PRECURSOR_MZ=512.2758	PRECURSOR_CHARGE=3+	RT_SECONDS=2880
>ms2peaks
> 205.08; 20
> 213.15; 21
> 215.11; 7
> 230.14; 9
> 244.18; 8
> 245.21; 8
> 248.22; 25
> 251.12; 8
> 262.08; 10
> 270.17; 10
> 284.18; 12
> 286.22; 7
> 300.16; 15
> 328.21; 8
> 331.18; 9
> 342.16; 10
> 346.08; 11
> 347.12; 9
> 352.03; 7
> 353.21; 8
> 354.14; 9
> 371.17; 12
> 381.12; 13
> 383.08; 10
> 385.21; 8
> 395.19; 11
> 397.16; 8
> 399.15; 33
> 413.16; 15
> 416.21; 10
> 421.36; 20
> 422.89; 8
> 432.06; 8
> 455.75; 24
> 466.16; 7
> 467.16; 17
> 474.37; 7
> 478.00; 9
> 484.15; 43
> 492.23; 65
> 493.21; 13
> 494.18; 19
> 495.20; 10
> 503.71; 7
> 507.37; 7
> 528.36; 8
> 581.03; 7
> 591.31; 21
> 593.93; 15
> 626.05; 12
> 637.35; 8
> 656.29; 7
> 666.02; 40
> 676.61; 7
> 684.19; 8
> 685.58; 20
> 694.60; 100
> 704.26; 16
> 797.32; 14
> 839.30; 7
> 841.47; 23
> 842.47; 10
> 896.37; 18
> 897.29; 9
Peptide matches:
1. FGGSMTLHIVPFTK (0.99)
Modifications: none | Elemental formula: C72H111N17O18S | Calculated monoisotopic mass: 1533.8014 Da | Bond coverage: 12 of 13 | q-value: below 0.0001 | Source protein: Probable tRNA sulfurtransferase (thiI, O34595) | Species: Bacillus subtilis | Measured neutral mass: 1533.806 Da | Order not shown by the fragments: T13-K14
Fragment matches: b2 (205.08), y2-H2O (230.14), b3-H2O (244.18), y2 (248.22), b3 (262.08), y3 (395.19), b8++ (416.21), y7++ (421.36), y8++ (478.00), y4 (492.23), y4 isotope (493.21), y9++ (528.36), y5 (591.31), y10++ (593.93), y11++ (637.35), y12++ (666.02), y13++ (694.60), y6 (704.26), y7 (841.47), y7 isotope (842.47)

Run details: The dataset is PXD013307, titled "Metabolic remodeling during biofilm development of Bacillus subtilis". The analysed material came from Bacillus subtilis subsp. subtilis NCIB 3610 = ATCC 6051 = DSM 10. Conditions of this sample: strain: NCIB 3610; material: pellicle biofilm cells; time: 32 h. Cleaved with trypsin. Fragment ions were generated by HCD. The fragment scans are low resolution (about ±0.5 m/z).